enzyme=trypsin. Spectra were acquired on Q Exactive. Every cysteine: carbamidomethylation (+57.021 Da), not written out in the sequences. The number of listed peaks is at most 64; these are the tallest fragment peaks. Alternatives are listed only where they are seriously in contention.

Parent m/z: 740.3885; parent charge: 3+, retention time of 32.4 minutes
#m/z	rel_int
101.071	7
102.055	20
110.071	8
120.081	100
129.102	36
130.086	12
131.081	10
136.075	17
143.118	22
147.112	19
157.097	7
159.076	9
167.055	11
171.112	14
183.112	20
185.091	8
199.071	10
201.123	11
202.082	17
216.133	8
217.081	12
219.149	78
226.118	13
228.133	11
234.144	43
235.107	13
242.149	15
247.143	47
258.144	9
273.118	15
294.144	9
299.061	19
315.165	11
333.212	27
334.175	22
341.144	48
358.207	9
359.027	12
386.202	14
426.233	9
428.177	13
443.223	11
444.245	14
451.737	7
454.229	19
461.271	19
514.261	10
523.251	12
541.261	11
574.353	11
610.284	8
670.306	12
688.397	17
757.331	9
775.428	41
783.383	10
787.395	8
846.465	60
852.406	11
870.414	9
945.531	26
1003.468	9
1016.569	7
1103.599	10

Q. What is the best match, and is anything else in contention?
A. VFSPGADLSELSAVASNLQVSK
Match probability: 99%
Also possible: none close

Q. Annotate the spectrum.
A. 147.112 [y1]; 234.144 [y2]; 333.212 [y3]; 461.271 [y4]; 574.353 [y5]; 688.397 [y6]; 775.428 [y7]; 846.465 [y8]; 945.531 [y9]; 1016.569 [y10]; 1103.599 [y11]; 247.143 [b2]; 334.175 [b3]; 787.395 [b8]; 1003.468 [b10]; 129.102 [y1-H2O]; 130.086 [y1-NH3]; 216.133 [y2-H2O]; 444.245 [y4-NH3]; 219.149 [a2]; 131.081 [internal SA-CO]; 143.118 [internal AV-CO]; 157.097 [internal SP-CO]; 159.076 [internal SA]; 171.112 [internal AV]; 183.112 [internal LS-H2O]; 185.091 [internal SP]; 199.071 [internal SE-H2O]; 201.123 [internal LS]; 202.082 [internal SN]; 217.081 [internal SE]; 226.118 [internal PGA]; 228.133 [internal NL]; 235.107 [internal FS]; 242.149 [internal LQ]; 258.144 [internal SAV]; 273.118 [internal ASN]; 315.165 [internal SNL]; 341.144 [internal PGAD]; 386.202 [internal ASNL]; 443.223 [internal SNLQ]; 454.229 [internal PGADL]; 541.261 [internal PGADLS]; 101.071 [imm Q]; 102.055 [imm E]; 120.081 [imm F]

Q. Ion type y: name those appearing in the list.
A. y1, y2, y3, y4, y5, y6, y7, y8, y9, y10 and y11.

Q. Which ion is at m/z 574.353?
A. Identity of m/z 574.353: y5 - the last 5 residues (LQVSK), charge 1+.

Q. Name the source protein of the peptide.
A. Serpin family A member 10 (SERPINA10, A0A5F5Q4D2), residues 392 to 413.